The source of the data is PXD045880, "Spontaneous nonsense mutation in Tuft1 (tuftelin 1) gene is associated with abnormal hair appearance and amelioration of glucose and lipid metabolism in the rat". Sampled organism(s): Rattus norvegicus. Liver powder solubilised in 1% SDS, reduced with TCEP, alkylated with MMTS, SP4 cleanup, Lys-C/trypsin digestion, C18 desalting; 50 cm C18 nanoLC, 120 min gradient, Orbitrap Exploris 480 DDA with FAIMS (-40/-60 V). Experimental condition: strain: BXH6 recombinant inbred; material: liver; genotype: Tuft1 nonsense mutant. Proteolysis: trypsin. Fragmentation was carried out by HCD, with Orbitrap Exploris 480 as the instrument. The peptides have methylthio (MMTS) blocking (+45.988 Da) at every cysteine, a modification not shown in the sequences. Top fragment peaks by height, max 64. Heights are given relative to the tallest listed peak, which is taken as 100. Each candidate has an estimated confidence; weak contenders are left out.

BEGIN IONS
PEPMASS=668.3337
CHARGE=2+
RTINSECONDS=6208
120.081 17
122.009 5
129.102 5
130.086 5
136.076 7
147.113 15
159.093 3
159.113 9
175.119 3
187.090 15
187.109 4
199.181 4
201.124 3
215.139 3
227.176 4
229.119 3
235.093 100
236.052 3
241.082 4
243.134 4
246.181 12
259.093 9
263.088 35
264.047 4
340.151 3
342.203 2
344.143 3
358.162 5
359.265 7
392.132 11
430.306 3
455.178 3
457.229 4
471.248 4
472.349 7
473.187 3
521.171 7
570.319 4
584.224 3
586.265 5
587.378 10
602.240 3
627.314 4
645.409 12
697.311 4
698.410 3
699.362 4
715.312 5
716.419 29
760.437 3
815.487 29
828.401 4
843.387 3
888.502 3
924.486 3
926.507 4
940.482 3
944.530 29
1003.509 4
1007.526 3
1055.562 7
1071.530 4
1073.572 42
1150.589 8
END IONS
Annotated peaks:
147.11,y(1) +K
246.18,y(2) +V
359.27,y(3) +I
472.35,y(4) +L
587.38,y(5) +D
716.42,y(6) +E
815.49,y(7) +V
944.53,y(8) +E
1073.57,y(9) +E
263.09,b(2) +CL
392.13,b(3) +E
521.17,b(4) +E
129.10,y(1)-18
130.09,y(1)-17
698.41,y(6)-18
1055.56,y(9)-18
122.01,a(1)
235.09,a(2)
199.18,internal-LI-28
201.12,internal-EV-28
215.14,internal-LE-28
227.18,internal-LI
229.12,internal-EV
241.08,internal-EE-18
243.13,internal-LE
259.09,internal-EE
340.15,internal-EEV-18
342.20,internal-DLI
344.14,internal-VED
358.16,internal-EEV
457.23,internal-VEDL
471.25,internal-LEEV
473.19,internal-EVED
Potential peptides:
  CLEEVEDLIVK [99%]
Mods: only the fixed ones
Matched intensity: 72%
Bonds covered: 9 of 10
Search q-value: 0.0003
From protein: 4-aminobutyrate aminotransferase, mitochondrial (Abat, P50554)
Protein positions: 269-279
Taxon: Rattus norvegicus
Order taken from the database: C1-L2